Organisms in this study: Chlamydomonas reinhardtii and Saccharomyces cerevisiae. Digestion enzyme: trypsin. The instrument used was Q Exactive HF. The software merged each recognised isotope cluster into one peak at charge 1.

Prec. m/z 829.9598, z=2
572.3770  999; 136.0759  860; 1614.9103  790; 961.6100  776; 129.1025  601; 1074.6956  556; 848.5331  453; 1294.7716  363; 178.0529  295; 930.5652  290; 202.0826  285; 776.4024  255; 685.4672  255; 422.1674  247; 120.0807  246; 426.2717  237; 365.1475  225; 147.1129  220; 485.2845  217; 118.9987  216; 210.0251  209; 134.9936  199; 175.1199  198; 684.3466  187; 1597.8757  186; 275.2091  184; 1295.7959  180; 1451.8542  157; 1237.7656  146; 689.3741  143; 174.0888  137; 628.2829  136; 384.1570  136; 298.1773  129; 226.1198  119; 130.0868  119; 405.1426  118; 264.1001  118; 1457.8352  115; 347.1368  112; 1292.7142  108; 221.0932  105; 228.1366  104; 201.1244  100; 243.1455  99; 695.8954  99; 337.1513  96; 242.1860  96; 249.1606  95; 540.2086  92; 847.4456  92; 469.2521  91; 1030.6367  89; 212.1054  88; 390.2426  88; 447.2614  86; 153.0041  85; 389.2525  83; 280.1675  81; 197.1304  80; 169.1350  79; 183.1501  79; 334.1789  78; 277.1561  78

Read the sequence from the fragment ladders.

With m/z 829.9598 and charge 2+, the precursor has a neutral mass of 1657.905 Da.

y series, C-terminal residue first, counted from water plus a proton (19.018):
y1 147.1129: +128.0951 = K
y2 275.2091: +128.0962 = K
y? 572.3770: +297.1679 = a stretch that the mass alone does not identify
y? 685.4672: +113.0902 = L/I
y? 848.5331: +163.0659 = Y
y? 961.6100: +113.0769 = L/I
y? 1074.6956: +113.0856 = L/I
y? 1237.7656: +163.0700 = Y
y? 1294.7716: +57.0060 = G
y? 1457.8352: +163.0636 = Y
The last y ion falls 201.08 short of MH+, which corresponds to maybe N + S; order not shown

b series from the N-terminal end, starting value H+ (1.007):
b2 202.0826: +201.0753 = maybe N + S; order not shown
b3 365.1475: +163.0649 = Y
b4 422.1674: +57.0199 = G

Result: <201.0753>YGYLLYL<297.1679>KK, incomplete where a mass is shown. I and L are not distinguished.

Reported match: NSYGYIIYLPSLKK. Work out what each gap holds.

201.0753 = NS (calculated 201.075)
297.1679 = PSL (calculated 297.169)
Peptide mass: 1657.908 Da (calculated).

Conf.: 99%
Marked peaks:
mz,ion
129.1025,y1-H2O
130.0868,y1-NH3
136.0759,Imm-Y
147.1129,y1
174.0888,a2
201.1244,int. SL
202.0826,b2
221.0932,int. YG
242.1860,int. LK
249.1606,int. YI-CO
275.2091,y2
277.1561,int. YI
280.1675,int. LPS-H2O
298.1773,int. LPS
334.1789,int. GYI
337.1513,a3
347.1368,b3-H2O
365.1475,b3
384.1570,int. YGY
390.2426,int. YII
405.1426,b4-NH3
422.1674,b4
426.2717,int. PSLK
447.2614,int. GYII
572.3770,y5
685.4672,y6
848.5331,y7
961.6100,y8
1074.6956,y9
1237.7656,y10
1294.7716,y11
1457.8352,y12